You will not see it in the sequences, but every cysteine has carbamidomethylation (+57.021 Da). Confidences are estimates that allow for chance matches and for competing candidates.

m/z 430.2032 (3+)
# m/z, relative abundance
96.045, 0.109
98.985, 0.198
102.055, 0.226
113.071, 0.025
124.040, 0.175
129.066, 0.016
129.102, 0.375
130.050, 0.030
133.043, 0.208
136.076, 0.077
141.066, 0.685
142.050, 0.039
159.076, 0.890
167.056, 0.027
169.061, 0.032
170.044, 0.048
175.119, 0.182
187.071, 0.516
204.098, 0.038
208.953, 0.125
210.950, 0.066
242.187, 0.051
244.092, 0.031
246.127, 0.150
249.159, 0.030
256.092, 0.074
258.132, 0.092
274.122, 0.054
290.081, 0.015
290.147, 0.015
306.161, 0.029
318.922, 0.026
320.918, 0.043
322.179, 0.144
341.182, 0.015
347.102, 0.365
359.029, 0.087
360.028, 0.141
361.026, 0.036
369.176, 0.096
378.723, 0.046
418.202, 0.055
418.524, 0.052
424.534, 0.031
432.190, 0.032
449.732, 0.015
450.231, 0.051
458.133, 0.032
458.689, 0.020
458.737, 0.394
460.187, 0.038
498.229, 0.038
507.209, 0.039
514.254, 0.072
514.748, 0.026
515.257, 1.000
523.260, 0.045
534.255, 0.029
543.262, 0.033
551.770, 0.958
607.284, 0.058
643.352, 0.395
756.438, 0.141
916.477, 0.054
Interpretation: GEGECIKPQDR (confidence 0.99)
Elemental formula: C51H85N17O20S
Precursor mass error: +0.0 ppm
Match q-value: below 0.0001
Species: Nezara viridula
Measured neutral mass: 1287.588 Da
Residues the ladder does not order: G1-E2
Matched peaks:
* 175.12 = y1
* 290.15 = y2
* 418.20 = y3
* 515.26 = y4
* 258.13 = y4++
* 643.35 = y5
* 322.18 = y5++
* 756.44 = y6
* 378.72 = y6++
* 916.48 = y7
* 458.74 = y7++
* 523.26 = y8++
* 551.77 = y9++
* 187.07 = b2
* 244.09 = b3
* 498.23 = y4-NH3
* 449.73 = y7-H2O++
* 514.25 = y8-H2O++
* 514.75 = y8-NH3++
* 543.26 = y9-NH3++
* 607.28 = y10-H2O++
* 169.06 = b2-H2O
* 159.08 = a2
* 242.19 = int(IK)
* 246.13 = int(CI-CO)
* 274.12 = int(CI)
* 290.08 = int(EC)
* 347.10 = int(GEC)
* 460.19 = int(GECI)
* 102.06 = imm. E
* 133.04 = imm. C(cam)

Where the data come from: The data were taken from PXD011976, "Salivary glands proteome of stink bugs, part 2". The biological source of the sample is Nezara viridula. Experimental condition: material: salivary glands; sex and stage: mature female; extract: soluble protein extract, trypsin digest. Digested with trypsin. Instrument: Q Exactive Plus.